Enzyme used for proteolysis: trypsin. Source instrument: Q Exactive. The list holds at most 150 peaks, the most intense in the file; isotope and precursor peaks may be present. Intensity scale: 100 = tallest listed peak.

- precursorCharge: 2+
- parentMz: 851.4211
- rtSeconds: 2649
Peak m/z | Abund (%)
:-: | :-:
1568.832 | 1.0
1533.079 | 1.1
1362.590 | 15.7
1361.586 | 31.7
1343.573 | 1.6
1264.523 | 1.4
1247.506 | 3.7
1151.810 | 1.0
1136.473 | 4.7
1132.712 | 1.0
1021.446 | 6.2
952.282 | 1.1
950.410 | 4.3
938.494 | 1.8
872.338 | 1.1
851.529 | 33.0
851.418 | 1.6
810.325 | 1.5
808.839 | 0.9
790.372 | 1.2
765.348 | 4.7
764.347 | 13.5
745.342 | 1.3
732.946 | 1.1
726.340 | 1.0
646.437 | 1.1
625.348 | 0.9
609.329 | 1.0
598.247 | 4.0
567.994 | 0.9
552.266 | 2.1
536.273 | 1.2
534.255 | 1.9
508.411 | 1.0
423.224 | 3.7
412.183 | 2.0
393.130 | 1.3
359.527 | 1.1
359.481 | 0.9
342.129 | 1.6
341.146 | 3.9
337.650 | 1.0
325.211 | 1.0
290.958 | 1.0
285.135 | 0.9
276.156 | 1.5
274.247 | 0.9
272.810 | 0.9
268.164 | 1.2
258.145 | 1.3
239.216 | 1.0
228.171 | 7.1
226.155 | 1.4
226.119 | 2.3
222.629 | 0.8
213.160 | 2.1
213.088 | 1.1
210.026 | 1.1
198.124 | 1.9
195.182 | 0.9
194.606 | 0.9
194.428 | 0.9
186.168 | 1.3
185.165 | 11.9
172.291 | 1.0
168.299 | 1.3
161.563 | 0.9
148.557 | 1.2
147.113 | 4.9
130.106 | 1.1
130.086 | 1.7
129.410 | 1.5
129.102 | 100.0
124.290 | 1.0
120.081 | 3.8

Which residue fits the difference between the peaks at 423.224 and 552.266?
That is a gap of 129.042, so it matches glutamate (E) (residue mass 129.043).

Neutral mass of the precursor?
In daltons, 1700.828, from (m/z − 1.00728) × 2.

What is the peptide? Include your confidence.
1. IVKPQDAGEPDEFEK: 0.99

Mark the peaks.
120.081 -> F immonium; 129.102 -> y1-H2O; 130.086 -> y1-NH3; 130.106 -> y1-H2O iso1; 147.113 -> y1; 185.165 -> a2; 186.168 -> a2 iso1; 198.124 -> internal PQ-CO; 213.088 -> internal PD; 213.160 -> b2; 226.119 -> internal PQ; 226.155 -> internal KP; 228.171 -> internal VK; 258.145 -> y2-H2O; 276.156 -> y2; 341.146 -> internal PQD; 342.129 -> internal EPD; 412.183 -> internal PQDA; 423.224 -> y3; 534.255 -> y4-H2O; 552.266 -> y4; 598.247 -> internal PQDAGE; 745.342 -> y13²⁺; 764.347 -> y6; 765.348 -> y6 iso1; 851.418 -> p²⁺; 938.494 -> b9; 950.410 -> y8; 1021.446 -> y9; 1136.473 -> y10; 1247.506 -> y11-NH3; 1264.523 -> y11; 1343.573 -> y12-H2O; 1361.586 -> y12; 1362.590 -> y12 iso1

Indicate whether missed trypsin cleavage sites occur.
The peptide contains none.